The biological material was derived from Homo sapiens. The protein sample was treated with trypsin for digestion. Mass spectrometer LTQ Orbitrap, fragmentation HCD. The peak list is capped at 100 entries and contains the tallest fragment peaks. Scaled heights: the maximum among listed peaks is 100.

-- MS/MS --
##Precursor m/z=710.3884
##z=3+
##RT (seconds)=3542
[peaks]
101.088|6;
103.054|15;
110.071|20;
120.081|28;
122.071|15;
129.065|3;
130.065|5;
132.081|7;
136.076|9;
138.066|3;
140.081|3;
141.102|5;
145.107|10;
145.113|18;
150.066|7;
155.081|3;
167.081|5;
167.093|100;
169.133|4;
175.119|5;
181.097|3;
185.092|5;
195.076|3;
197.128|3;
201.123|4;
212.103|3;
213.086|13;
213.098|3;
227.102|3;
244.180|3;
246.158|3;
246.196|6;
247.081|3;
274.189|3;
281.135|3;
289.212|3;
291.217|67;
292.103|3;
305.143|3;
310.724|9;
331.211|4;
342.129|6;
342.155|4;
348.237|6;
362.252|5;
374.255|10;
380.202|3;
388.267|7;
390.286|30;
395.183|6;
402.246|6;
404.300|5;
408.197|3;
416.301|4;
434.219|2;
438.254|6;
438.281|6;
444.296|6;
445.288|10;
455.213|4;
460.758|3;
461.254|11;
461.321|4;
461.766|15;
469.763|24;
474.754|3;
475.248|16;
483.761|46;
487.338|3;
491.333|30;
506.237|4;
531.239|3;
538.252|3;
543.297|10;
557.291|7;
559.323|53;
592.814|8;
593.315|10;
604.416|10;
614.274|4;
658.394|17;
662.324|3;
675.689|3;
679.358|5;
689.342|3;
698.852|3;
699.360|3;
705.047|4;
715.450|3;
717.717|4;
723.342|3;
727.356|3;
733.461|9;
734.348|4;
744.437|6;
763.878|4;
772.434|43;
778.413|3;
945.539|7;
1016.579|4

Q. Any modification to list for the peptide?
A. Yes, it is modified: an iTRAQ 4-plex tag on the N-terminus, carbamidomethylation on H7 and an iTRAQ 4-plex tag on K16.

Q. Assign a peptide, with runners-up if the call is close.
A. [iTRAQ4plex]-VSLDVNH[Carbamidomethyl]FAPDELTVK[iTRAQ4plex]
Confidence in the match: 0.90
Competing matches: none found

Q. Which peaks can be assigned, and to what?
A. imm(H) 110.071; imm(F) 120.081; internal-PD-CO 185.092; internal-SL 201.123; internal-PD 213.086; b1+ 244.180; y1-NH3+ 274.189; y1+ 291.217; b2+ 331.211; internal-PDE 342.129; internal-H[Carbamidomethyl]F 342.155; y2+ 390.286; internal-VNH[Carbamidomethyl] 408.197; a3+ 416.301; b3+ 444.296; internal-PDEL 455.213; b7-H2O++ 474.754; b7-NH3++ 475.248; b7++ 483.761; y3+ 491.333; b8++ 557.291; b4+ 559.323; b9++ 592.814; b9++ isotope 593.315; y4+ 604.416; b5+ 658.394; b11++ 698.852; y5-H2O+ 715.450; y5+ 733.461; a6+ 744.437; b6+ 772.434; y7+ 945.539; y8+ 1016.579

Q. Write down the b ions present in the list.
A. b1, b2, b3, b4, b5, b6, b7, b8, b9 and b11.

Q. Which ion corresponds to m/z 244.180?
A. Assignment for m/z 244.180: b1+, i.e. the first residue (V), charge 1+.

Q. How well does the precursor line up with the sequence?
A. Calculation gives m/z 710.3875, hence an error of +1.2 ppm.

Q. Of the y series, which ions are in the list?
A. y1, y2, y3, y4, y5, y7 and y8.